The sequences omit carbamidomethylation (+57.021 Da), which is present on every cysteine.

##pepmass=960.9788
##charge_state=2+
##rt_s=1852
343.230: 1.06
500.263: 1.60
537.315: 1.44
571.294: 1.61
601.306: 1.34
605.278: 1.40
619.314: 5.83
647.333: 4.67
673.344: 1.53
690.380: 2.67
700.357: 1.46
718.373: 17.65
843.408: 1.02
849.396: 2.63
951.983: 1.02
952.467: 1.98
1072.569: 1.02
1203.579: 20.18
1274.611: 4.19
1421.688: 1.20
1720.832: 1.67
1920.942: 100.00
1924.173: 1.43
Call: VTGIEFAPSGLTAANDTEK
Reliability: 90%
Other contenders: none in contention
PTMs: none
Elemental formula: C83H133N21O31
Calculated monoisotopic mass: 1919.9476 Da
Error: -2.4 ppm
Backbone bonds with an ion: 5 of 18
Source protein: FAD/NAD(P)-binding domain-containing protein (PDIGIT_LOCUS13731, A0A9W4XWA4)
Protein positions: 131-149
Ions assigned: {"500.263": "b5", "647.333": "b6", "690.380": "a7", "700.357": "b7-H2O", "718.373": "b7", "849.396": "y8", "951.983": "precursor-H2O 2+", "952.467": "precursor-NH3 2+", "1072.569": "b11", "1203.579": "y12", "1274.611": "y13", "1421.688": "y14", "1720.832": "y17", "1920.942": "precursor"}

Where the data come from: Species of origin: Periconia digitata. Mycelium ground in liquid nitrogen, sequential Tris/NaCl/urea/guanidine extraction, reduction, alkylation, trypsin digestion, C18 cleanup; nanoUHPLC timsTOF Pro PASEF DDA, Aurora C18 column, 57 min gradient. Conditions of this sample: strain: Y3 (CNCM I-4278); material: mycelium. The sample was digested using trypsin. Data acquired on timsTOF Pro.